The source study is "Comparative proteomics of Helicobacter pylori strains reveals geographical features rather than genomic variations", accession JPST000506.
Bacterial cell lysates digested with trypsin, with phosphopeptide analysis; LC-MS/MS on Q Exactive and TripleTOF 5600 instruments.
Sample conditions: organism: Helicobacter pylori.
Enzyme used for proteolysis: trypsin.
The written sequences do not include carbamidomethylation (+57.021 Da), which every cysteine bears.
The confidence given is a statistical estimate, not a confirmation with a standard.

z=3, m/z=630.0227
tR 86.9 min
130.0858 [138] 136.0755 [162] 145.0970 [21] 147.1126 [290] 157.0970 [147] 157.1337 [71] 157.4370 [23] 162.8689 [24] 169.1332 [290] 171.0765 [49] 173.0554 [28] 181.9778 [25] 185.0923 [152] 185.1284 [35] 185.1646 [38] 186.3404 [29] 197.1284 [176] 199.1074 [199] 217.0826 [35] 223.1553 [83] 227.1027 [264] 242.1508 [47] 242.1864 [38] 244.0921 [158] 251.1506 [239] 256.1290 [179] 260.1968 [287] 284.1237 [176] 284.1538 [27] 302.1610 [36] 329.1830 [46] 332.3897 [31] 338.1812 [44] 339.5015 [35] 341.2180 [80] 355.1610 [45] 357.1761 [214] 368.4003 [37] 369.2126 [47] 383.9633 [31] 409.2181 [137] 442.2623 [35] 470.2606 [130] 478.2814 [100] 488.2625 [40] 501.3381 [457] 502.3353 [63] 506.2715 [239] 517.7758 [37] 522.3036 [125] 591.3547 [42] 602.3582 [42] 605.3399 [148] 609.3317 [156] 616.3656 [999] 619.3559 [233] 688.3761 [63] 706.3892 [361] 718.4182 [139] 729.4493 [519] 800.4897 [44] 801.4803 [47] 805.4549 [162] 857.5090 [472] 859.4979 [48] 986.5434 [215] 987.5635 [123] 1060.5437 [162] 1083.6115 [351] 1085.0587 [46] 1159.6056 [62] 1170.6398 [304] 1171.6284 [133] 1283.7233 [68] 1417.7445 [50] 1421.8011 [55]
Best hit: VPSAIHLSPEGALN[Deamidated]GAIIK - very high, 99%
Molecular formula: C85H142N22O26
Matched intensity: 75%
Cleavages seen: 12 of 18
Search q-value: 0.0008
Observed mass: 1887.046 Da
Order not fixed by the main ion series: V1-P2, S3-H6, G15-I17
Identified fragments: 130.0858 (y1-NH3); 147.1126 (y1); 157.0970 (internal-PS-CO); 157.1337 (internal-AI-CO); 169.1332 (a2); 173.0554 (internal-N[Deamidated]G); 185.0923 (internal-PS); 185.1284 (internal-AI); 197.1284 (b2); 199.1074 (internal-PE-CO); 223.1553 (internal-IH-CO); 227.1027 (internal-PE); 242.1508 (internal-GAL); 242.1864 (y2-H2O); 244.0921 (internal-N[Deamidated]GA); 251.1506 (internal-IH); 256.1290 (internal-PSA); 260.1968 (y2); 284.1237 (internal-PEG); 338.1812 (internal-HLS); 355.1610 (internal-PEGA); 357.1761 (internal-GALN[Deamidated]); 369.2126 (internal-PSAI); 409.2181 (internal-SAIH); 501.3381 (y5); 506.2715 (internal-PSAIH); 605.3399 (b6); 616.3656 (y6); 619.3559 (internal-PSAIHL); 718.4182 (b7); 729.4493 (y7); 800.4897 (y8); 805.4549 (b8); 857.5090 (y9); 986.5434 (y10); 1083.6115 (y11); 1159.6056 (b12); 1170.6398 (y12); 1283.7233 (y13)